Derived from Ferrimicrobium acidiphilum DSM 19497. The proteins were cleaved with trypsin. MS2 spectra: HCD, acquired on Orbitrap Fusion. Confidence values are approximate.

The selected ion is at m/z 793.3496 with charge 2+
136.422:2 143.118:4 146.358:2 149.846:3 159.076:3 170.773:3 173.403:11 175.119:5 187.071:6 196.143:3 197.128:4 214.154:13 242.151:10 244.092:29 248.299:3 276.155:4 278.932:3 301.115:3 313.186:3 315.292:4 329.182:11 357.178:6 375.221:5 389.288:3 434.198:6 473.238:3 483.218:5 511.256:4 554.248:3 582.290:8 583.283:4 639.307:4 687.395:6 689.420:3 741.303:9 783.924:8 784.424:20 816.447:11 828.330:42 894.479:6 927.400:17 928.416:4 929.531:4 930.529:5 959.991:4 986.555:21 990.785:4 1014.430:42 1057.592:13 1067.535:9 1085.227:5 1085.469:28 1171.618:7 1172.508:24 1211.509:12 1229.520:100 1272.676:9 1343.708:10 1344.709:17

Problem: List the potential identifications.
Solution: N[Deamidated]AGIGSASVSC[Carbamidomethyl]FSGDR 0.98

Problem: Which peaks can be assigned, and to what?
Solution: {"y1+ +R": 175.119, "y4+ +SGD": 434.198, "y6+ +C[Carbamidomethyl]F": 741.303, "y7+ +S": 828.330, "y8+ +V": 927.400, "y9+ +S": 1014.430, "y10+ +A": 1085.469, "y11+ +S": 1172.508, "y12+ +G": 1229.520, "b2+ +N[Deamidated]A": 187.071, "b3+ +G": 244.092, "b4+ +I": 357.178, "y12-H2O+": 1211.509, "b6-H2O+": 483.218, "a2+": 159.076, "a4+": 329.182, "int. AGI": 242.151}

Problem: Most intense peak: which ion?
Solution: Ion: y12+. m/z: 1229.520. Corresponds to the last 12 residues (GSASVSCFSGDR), charge 1+.

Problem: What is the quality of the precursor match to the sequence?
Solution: Since the calculated m/z is 793.3492, the error works out to +0.5 ppm.

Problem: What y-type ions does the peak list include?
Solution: y1, y4, y6, y7, y8, y9, y10, y11 and y12.

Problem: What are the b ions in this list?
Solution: b2, b3 and b4.